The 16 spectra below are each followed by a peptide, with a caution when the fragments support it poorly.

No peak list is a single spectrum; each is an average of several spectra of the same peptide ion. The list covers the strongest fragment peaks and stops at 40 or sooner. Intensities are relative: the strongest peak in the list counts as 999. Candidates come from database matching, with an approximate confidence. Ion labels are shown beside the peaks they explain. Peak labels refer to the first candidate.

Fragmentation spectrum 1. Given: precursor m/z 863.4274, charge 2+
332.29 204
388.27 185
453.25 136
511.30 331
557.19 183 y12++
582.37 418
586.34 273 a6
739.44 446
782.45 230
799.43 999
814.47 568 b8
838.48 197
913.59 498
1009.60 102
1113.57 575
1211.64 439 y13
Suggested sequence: PAAM[+15.9949]QVEAPAEAAAAPSK
Confidence: 0.60

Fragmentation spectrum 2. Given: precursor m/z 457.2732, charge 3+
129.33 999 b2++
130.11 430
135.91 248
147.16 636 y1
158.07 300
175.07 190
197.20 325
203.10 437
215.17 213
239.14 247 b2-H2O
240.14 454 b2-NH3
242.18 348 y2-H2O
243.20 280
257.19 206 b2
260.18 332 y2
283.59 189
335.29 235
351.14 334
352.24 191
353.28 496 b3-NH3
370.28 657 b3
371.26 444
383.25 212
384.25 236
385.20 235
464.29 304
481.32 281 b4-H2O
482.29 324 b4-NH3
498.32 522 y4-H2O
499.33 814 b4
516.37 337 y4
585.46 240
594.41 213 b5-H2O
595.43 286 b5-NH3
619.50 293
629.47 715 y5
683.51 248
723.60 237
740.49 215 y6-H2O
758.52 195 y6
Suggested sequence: QKLELEIQQLK
Confidence: 0.99
Molecular formula: C61H108N16O19 | Residues whose order the peaks leave open: Q1-K2

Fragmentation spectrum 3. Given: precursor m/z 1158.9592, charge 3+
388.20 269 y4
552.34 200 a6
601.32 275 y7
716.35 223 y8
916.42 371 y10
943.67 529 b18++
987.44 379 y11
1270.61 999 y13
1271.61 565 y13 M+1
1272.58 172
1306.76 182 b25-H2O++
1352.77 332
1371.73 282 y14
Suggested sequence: PQVAALLAELRPDAVLLDFATPWAAEDAAALGAK
Confidence: 0.60

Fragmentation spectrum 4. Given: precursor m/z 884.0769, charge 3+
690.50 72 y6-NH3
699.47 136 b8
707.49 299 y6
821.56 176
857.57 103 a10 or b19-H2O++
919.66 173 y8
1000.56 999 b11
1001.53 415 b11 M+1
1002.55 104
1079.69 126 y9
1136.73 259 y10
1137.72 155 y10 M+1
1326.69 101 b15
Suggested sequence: RAAATNGGGEDPDGGSTGC[+57.0215]VLNSPYVK
Confidence: 0.90
Molecular formula: C108H172N34O42S | Residues whose order the peaks leave open: R1-G8, G9-D11, P12-G15, S16-T17, V20-L21, N22-K27

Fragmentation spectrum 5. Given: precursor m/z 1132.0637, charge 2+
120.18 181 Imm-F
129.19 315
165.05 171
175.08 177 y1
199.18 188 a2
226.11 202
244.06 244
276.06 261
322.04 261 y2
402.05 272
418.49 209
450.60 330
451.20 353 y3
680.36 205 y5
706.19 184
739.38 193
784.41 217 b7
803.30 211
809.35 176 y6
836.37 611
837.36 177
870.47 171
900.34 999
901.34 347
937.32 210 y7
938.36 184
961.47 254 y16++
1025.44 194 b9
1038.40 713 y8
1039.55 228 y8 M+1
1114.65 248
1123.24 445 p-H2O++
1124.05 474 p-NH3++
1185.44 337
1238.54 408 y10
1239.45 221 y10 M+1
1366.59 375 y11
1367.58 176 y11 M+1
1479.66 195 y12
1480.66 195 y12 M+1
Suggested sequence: LLDKENALQSITQENDEFR
Confidence: 0.99
Molecular formula: C96H155N27O36 | Residues whose order the peaks leave open: L1-D3, K4-A7, S10-I11, N15-D16

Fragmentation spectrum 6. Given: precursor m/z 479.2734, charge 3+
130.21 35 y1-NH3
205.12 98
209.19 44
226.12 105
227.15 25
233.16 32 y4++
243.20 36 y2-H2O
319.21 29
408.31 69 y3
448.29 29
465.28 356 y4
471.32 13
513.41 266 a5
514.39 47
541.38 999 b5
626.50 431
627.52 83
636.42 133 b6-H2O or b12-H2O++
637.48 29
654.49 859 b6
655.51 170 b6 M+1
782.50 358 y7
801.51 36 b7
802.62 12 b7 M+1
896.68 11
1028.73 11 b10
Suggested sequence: RAAELLFGLGFNK
Confidence: 0.90
Molecular formula: C67H106N18O17 | Residues whose order the peaks leave open: R1-L5, G8-L9, F11-K13

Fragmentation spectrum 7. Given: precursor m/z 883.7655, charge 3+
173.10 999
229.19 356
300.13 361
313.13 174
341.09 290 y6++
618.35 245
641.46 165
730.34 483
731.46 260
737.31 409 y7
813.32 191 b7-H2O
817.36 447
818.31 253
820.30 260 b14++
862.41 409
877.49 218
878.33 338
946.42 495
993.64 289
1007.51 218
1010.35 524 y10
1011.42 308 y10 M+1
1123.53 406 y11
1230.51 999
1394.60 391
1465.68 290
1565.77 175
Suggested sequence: M[+15.9949]KEDPTLKPILDEIESGGPAAM[+15.9949]M[+15.9949]K
Confidence: 0.60

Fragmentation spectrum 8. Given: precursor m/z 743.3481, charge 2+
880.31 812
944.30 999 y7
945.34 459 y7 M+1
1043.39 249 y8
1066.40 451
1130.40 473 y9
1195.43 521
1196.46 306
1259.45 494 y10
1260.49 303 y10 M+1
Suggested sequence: LLESVYNEM[+15.9949]TDR
Confidence: 0.90
Molecular formula: C62H100N16O24S | Residues whose order the peaks leave open: Y6-R12

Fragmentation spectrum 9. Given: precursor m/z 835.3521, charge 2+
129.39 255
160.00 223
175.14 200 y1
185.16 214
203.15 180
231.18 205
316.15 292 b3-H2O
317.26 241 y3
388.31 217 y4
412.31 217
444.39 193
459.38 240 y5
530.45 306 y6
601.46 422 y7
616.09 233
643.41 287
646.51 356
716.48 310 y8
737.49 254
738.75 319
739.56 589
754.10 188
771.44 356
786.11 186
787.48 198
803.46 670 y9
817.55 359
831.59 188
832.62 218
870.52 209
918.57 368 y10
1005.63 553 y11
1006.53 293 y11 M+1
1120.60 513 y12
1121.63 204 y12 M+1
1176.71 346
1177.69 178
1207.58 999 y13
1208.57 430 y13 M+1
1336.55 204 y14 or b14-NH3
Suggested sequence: MTTESDSDSDAAAAAAR
Confidence: 0.99
Molecular formula: C63H104N20O31S | Residues whose order the peaks leave open: M1-E4

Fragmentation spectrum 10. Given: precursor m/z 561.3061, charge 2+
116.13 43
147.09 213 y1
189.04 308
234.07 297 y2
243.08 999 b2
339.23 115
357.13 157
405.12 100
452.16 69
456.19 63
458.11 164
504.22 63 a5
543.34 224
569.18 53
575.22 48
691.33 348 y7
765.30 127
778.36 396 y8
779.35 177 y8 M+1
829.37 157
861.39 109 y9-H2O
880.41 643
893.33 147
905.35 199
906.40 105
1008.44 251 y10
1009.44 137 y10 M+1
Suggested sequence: LETSTSVVASK
Confidence: 0.99
Molecular formula: C47H84N12O19 | Residues whose order the peaks leave open: T5-A9

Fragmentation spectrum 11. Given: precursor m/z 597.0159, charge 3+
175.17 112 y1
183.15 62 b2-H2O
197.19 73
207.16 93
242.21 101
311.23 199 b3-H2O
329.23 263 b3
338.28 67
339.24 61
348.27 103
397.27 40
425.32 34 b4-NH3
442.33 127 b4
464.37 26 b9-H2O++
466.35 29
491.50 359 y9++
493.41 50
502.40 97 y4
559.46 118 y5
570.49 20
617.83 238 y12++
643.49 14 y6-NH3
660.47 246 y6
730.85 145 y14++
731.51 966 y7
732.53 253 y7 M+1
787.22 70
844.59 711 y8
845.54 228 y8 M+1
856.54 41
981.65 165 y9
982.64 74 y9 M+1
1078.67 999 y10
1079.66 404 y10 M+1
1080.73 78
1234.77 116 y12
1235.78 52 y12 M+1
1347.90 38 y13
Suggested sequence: LSQLLGVPHIATGDLVR
Confidence: 0.99
Molecular formula: C80H137N23O23 | Residues whose order the peaks leave open: L1-Q3, G6-V7, D14-V16

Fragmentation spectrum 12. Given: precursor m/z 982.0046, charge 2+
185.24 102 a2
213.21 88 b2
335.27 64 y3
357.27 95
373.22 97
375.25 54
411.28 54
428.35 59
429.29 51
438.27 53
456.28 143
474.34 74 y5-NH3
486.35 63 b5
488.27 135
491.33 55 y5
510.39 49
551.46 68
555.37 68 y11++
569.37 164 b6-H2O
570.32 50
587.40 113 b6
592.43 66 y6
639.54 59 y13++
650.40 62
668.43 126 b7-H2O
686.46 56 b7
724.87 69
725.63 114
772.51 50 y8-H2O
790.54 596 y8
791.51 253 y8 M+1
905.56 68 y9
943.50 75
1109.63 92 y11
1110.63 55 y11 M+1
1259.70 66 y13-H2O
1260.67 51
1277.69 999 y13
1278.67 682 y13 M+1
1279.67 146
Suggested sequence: LVGTDTVPAGFDPTTGVTSK
Confidence: 0.99
Molecular formula: C86H139N21O31 | Residues whose order the peaks leave open: L1-V2, G3-D5, P8-A9, G10-F11, P13-T14, G16-V17, T18-K20

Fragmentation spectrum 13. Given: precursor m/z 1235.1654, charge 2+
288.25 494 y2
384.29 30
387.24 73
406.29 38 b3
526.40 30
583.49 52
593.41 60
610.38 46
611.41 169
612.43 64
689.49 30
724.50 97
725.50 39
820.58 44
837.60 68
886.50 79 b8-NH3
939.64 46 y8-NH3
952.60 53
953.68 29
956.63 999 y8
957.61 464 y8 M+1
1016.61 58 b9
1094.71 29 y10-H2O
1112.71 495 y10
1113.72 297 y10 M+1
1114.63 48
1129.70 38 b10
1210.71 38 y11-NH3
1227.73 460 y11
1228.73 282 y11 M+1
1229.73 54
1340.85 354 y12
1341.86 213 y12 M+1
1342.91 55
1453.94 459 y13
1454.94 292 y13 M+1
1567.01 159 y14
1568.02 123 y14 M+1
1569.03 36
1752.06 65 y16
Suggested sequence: LYEPTNGQILIDGVPLTELDIR
Confidence: 0.90
Molecular formula: C111H181N27O36 | Residues whose order the peaks leave open: L1-E3, P4-N6, G7-Q8, G13-V14, P15-D20, I21-R22

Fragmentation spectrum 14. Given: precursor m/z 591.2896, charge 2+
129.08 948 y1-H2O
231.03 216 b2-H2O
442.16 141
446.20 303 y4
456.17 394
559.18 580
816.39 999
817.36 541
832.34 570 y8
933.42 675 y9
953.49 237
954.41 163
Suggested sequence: M[+15.9949]TTTDVAAEVK
Confidence: 0.90
Molecular formula: C48H84N12O20S | Residues whose order the peaks leave open: M1-T2, T4-A7, A8-K11

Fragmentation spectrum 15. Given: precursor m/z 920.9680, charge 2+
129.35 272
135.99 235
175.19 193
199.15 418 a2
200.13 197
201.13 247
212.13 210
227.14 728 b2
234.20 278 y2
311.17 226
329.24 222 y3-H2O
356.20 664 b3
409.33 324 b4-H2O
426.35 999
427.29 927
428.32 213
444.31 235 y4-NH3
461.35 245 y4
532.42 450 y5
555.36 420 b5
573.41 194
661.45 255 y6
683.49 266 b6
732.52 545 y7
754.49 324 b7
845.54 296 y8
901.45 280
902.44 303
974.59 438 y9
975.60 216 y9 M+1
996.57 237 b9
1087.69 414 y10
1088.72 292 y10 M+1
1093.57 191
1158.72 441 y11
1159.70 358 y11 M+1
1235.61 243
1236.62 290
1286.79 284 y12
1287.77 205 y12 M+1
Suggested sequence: PEEAQQALEIAEANLSK
Confidence: 0.99
Molecular formula: C78H129N21O30 | Residues whose order the peaks leave open: P1-E2, A4-Q5, N14-L15, S16-K17

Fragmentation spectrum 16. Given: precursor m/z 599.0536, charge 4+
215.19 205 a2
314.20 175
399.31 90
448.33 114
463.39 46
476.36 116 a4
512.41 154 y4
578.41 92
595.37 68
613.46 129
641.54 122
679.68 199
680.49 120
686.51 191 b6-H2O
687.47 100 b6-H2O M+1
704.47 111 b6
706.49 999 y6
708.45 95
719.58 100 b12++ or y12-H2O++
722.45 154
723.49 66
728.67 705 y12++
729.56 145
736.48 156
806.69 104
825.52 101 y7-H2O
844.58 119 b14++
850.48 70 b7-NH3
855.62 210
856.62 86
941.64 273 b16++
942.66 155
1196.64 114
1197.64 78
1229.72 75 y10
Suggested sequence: LENFLSYAPESWLHPPHDIK
Confidence: 0.90
Molecular formula: C113H161N27O31 | Residues whose order the peaks leave open: L1-S6, Y7-A8, P9-E10, S11-H14, H17-K20

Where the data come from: Sampled organism(s): Zea mays. The data were collected using HCD fragmentation. Expect fragment mass errors of up to 0.5 m/z.